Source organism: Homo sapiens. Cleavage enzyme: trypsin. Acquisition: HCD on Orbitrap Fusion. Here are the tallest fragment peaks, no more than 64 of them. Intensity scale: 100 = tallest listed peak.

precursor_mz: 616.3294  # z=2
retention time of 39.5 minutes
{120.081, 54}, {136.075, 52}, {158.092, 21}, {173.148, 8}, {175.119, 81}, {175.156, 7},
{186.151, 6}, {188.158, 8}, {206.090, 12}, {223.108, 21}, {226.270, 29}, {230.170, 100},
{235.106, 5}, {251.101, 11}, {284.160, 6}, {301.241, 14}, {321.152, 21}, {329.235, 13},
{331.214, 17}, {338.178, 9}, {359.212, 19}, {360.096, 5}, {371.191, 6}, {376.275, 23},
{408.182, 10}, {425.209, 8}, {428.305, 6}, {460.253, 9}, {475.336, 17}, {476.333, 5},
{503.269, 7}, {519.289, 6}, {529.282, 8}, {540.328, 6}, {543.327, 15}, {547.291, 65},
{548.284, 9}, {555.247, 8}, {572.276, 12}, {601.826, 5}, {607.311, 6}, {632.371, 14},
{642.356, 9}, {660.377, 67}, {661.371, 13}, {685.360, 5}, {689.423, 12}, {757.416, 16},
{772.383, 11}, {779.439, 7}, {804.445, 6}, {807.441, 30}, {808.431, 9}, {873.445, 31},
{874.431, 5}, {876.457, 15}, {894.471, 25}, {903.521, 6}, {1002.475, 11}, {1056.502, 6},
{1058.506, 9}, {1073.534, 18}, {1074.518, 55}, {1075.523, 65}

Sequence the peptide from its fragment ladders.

The 2+ precursor ion, m/z 616.3294, has neutral mass 1230.644 Da.

y ions read from the C-terminal end; the starting point is water plus a proton (19.018):
y1 175.119: +156.101 = R
y2 338.178: +163.059 = Y
y3 425.209: +87.031 = S
y4 572.276: +147.067 = F
y5 685.360: +113.084 = L/I
y6 772.383: +87.023 = S
y7 873.445: +101.062 = T
Gap between the last y ion and the whole peptide (MH+): 358.21 = E with the terminal +229.16

b series, N-terminal end first, starting from the mass of a proton (1.007):
b1 359.212: +358.205 = E with the terminal +229.16
b2 460.253: +101.041 = T
b3 547.291: +87.038 = S
b4 660.377: +113.086 = L/I
b5 807.441: +147.064 = F
b6 894.471: +87.030 = S
From the last b ion to the whole peptide (MH+, less water): 319.17 = a gap that may be R + Y (this step gives no order)

This spectrum was matched to (tmt)-ETSIFSYR, which has a computed mass of 1230.645 Da. The steps do not tell L from I, so the letters chosen there are not shown by the ladders.

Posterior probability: 99%
Peaks accounted for: {"cleaved tag": 230.170, "y1": 175.119, "b4": 660.377, "b3": 547.291, "imm F": 120.081, "imm Y": 136.075, "y7": 873.445, "b5": 807.441, "b6": 894.471, "y2-NH3": 321.152, "internal SY-CO": 223.108, "y1-NH3": 158.092, "b1": 359.212, "a1": 331.214, "b6-H2O": 876.457, "y4": 572.276, "y6": 772.383, "internal SY": 251.101, "y3-NH3": 408.182, "y2": 338.178, "b2": 460.253, "b4-H2O": 642.356, "y3": 425.209, "y4-NH3": 555.247, "b3-H2O": 529.282, "p-H2O^2": 607.311, "a3": 519.289, "y5": 685.360, "internal FS": 235.106}